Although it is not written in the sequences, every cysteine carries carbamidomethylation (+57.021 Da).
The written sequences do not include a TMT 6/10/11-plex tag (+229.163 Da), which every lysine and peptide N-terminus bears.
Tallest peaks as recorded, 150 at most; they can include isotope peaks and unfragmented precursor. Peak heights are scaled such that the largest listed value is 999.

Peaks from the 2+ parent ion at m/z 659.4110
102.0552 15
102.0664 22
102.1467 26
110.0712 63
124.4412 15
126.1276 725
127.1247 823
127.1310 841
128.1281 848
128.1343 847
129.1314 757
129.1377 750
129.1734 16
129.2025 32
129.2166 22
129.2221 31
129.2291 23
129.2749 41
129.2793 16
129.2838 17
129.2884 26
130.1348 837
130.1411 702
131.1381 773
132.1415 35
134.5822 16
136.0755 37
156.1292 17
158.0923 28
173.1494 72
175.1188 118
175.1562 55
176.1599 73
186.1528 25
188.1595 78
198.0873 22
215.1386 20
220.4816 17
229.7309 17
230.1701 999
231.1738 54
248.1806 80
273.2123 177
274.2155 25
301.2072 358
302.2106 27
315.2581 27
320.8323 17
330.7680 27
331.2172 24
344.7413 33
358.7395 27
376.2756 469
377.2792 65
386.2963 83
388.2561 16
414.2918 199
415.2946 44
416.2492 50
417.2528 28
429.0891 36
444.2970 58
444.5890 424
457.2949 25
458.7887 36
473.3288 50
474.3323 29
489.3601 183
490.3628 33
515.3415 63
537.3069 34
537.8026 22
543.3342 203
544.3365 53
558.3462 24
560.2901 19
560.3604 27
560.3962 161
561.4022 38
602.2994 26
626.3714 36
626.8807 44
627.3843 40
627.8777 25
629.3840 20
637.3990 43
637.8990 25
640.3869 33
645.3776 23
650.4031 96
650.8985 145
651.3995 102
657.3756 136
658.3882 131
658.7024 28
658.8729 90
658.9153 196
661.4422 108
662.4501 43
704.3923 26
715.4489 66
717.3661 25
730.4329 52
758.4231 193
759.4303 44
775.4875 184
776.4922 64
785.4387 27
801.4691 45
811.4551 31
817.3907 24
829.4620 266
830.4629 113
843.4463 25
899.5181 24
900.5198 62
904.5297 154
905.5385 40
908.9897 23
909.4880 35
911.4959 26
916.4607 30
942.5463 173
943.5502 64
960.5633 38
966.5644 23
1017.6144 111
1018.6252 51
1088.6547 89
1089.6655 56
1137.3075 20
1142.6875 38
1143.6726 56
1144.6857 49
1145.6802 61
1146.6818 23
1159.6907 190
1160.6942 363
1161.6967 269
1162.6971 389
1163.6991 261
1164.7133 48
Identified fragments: y1 +K 376.2756 | y2 +I 489.3601 | y3 +A 560.3962 | y4 +T 661.4422 | y5 +N 775.4875 | y6 +E 904.5297 | y7 +L 1017.6144 | b1 +A 301.2072 | b2 +L 414.2918 | b3 +E 543.3342 | b4 +N 657.3756 | b5 +T 758.4231 | b6 +A 829.4620 | b7 +I 942.5463 | b6-H2O 811.4551 | a1 273.2123 | a2 386.2963 | a3 515.3415 | a4 629.3840 | a5 730.4329 | a6 801.4691 | parent-H2O^2 650.4031 | parent-NH3^2 650.8985 | Imm-E 102.0552 | tag ion 230.1701 | reporter ion 126.1276 | reporter ion 127.1247 | reporter ion 127.1310 | reporter ion 128.1281 | reporter ion 128.1343 | reporter ion 129.1314 | reporter ion 129.1377 | reporter ion 130.1348 | reporter ion 130.1411 | reporter ion 131.1381 | reporter ion M+1 132.1415 | tag ion M+1 231.1738 | a1 M+1 274.2155 | b1 M+1 302.2106 | y1 M+1 377.2792 | b2 M+1 415.2946 | y2 M+1 490.3628 | b3 M+1 544.3365 | y3 M+1 561.4022 | parent-NH3^2 M+1 651.3995 | y4 M+1 662.4501 | b5 M+1 759.4303 | y5 M+1 776.4922 | b6 M+1 830.4629 | y6 M+1 905.5385 | b7 M+1 943.5502 | y7 M+1 1018.6252
Top candidate: ALENTAIK
Probability: 99%
Also possible: none close
Elemental formula: C53[13C]8H106N12[15N]2O17; Error: +0.4 ppm; Source protein: Tripeptidyl-peptidase 2 (Tpp2, Q64560); Location: 481-488; Residues whose order the peaks leave open: none

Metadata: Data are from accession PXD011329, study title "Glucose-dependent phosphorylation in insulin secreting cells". Sample source (organism): Rattus norvegicus. Recorded for this sample: strain: INS-1E; material: cell lysate; medium: Krebs-Ringer bicarbonate HEPES buffer; multiplexed conditions: high glucose 16.7 mM and low glucose 2.5 mM at 5, 30 and 60 min. Proteins were digested with trypsin. MS used: LTQ Orbitrap Elite.